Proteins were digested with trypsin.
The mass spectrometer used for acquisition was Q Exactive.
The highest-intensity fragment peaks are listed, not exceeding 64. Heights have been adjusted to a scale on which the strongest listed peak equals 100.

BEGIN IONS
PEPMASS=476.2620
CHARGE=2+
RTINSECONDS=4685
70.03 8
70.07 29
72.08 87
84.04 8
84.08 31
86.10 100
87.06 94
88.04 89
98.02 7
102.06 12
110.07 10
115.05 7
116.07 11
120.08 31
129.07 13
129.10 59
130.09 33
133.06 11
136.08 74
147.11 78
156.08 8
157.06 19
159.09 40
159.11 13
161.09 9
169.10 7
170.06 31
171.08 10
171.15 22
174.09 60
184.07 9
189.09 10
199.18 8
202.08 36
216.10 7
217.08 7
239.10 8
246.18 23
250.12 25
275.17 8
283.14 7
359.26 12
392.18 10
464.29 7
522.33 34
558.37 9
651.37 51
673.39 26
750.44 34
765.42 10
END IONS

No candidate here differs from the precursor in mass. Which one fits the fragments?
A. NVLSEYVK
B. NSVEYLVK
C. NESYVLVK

B, peptide NSVEYLVK.

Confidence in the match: 0.99
Peak labels: {"V immonium": 72.08, "E-H2O immonium": 84.04, "K-NH3 immonium": 84.08, "L/I immonium": 86.10, "a1": 87.06, "E immonium": 102.06, "y1-H2O": 129.10, "y1-NH3": 130.09, "Y immonium": 136.08, "y1": 147.11, "a2": 174.09, "b2-H2O": 184.07, "b2": 202.08, "y2": 246.18, "b3-H2O": 283.14, "y3": 359.26, "internal VEY": 392.18, "y4": 522.33, "y5": 651.37, "y6": 750.44}